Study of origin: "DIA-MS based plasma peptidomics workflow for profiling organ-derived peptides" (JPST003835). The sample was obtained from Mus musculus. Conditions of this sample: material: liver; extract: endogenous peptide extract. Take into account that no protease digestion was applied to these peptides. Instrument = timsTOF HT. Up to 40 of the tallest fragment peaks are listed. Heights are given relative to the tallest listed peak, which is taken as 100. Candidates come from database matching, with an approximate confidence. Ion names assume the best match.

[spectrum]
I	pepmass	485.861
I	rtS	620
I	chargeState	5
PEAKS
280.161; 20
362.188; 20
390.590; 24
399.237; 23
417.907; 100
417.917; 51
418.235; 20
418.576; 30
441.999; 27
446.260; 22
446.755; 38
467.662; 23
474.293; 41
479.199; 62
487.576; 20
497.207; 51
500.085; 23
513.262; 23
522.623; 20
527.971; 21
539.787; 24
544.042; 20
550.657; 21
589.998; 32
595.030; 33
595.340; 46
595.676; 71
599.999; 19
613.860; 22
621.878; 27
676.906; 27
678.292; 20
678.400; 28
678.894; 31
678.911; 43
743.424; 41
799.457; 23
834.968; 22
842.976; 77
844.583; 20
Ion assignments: 418.235 (y3); 479.199 (b5-H2O); 497.207 (b5); 678.400 (y11++); 799.457 (y13++); 842.976 (y14++)
Sequences that fit:
1. GHTNSFPSLENSVKPRKQRKD (0.90)
Modifications: none | Elemental formula: C103H169N35O33 | Calculated mass: 2424.2622 Da | Explained intensity: 20% | Protein: Very long chain fatty acid elongase 5 (Elovl5, Q8BHI7) | Location: 279-299 | Observed mass: 2424.269 Da | Stretches of unproven order: G1-S5, F6-P7, L9-E10, N11-Q18, R19-D21